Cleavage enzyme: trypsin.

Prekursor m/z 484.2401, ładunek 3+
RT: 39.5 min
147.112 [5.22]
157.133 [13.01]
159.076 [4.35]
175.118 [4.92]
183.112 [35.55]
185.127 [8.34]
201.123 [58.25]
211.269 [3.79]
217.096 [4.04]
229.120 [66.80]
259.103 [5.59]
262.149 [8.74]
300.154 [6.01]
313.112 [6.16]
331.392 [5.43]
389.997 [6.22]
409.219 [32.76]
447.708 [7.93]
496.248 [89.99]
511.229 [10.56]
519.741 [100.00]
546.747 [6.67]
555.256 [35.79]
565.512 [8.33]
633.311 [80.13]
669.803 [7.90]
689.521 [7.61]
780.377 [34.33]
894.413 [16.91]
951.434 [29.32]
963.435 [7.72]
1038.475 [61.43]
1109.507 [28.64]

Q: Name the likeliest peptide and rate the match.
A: LDLASGNFHSFSR
Reliability: high

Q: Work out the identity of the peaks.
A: y9^2+ (519.741), y4 (496.248), y5 (633.311), b2 (229.120), y9 (1038.475), a2 (201.123), y10^2+ (555.256), y6 (780.377), y3 (409.219), y8 (951.434), y10 (1109.507), y7 (894.413), internal LA-CO (157.133), y9-NH3^2+ (511.229), y2 (262.149), internal LA (185.127), y7^2+ (447.708), y10-NH3^2+ (546.747), internal DLA (300.154), internal SGN (259.103), y1 (175.118), internal AS (159.076)